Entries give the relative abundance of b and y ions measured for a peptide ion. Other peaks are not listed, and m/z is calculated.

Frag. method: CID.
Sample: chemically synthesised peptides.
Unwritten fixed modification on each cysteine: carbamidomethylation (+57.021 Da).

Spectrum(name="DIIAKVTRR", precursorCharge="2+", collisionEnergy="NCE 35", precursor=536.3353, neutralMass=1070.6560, x=np.array([478.822, 175.119, 897.552, 422.280, 365.738, 229.118, 730.468, 342.202, 432.268, 659.431, 640.403, 449.279, 330.219, 371.229, 741.451, 331.220, 843.552, 271.171, 531.336, 541.334, 266.172, 956.636]), ab=np.array([100, 25, 24, 16, 12, 11, 9, 8, 5, 5, 5, 4, 4, 3, 3, 2, 2, 1, 1, 1, 1, 1]), label=["y8(2+)", "y1", "b8", "y7(2+)", "y6(2+)", "b2", "y6", "b3", "y3", "y5", "b6", "b8(2+)", "y5(2+)", "b7(2+)", "b7", "y2", "y7", "b5(2+)", "y4", "b5", "y4(2+)", "y8"])

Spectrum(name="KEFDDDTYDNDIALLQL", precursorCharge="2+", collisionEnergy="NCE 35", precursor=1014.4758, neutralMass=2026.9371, x=np.array([948.929, 828.357, 884.899, 1768.791, 1655.707, 1471.586, 1542.623, 1770.807, 1129.432, 771.815, 750.294, 736.297, 373.245, 851.342, 557.366, 1358.502, 486.329, 899.520, 635.267, 1243.475, 520.240, 1177.610, 670.450, 622.241, 1278.658, 785.477, 1623.738, 1508.712, 405.213, 679.755, 1393.685, 565.220, 1899.849, 1014.547]), ab=np.array([100, 62, 62, 56, 48, 41, 38, 23, 15, 15, 15, 15, 14, 14, 14, 13, 9, 9, 9, 9, 7, 7, 6, 5, 4, 4, 3, 2, 2, 2, 2, 1, 1, 1]), label=["b16(2+)", "b14(2+)", "b15(2+)", "b15", "b14", "b12", "b13", "y15", "b9", "b13(2+)", "b6", "b12(2+)", "y3", "b7", "y5", "b11", "y4", "y8", "b5", "b10", "b4", "y10", "y6", "b10(2+)", "y11", "y7", "y14", "y13", "b3", "b11(2+)", "y12", "b9(2+)", "y16", "y9"])

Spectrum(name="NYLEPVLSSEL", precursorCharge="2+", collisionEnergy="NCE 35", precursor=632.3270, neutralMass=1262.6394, x=np.array([829.445, 744.414, 435.209, 520.240, 617.293, 548.293, 916.477, 716.361, 391.198, 1132.552, 1003.509, 348.177, 873.456, 278.114, 986.540, 261.145, 1149.604, 647.361]), ab=np.array([100, 87, 72, 65, 39, 29, 22, 20, 15, 11, 11, 10, 10, 6, 6, 5, 1, 1]), label=["b7", "y7", "y4", "b4", "b5", "y5", "b8", "b6", "b3", "b10", "b9", "y3", "y8", "b2", "y9", "y2", "y10", "y6"])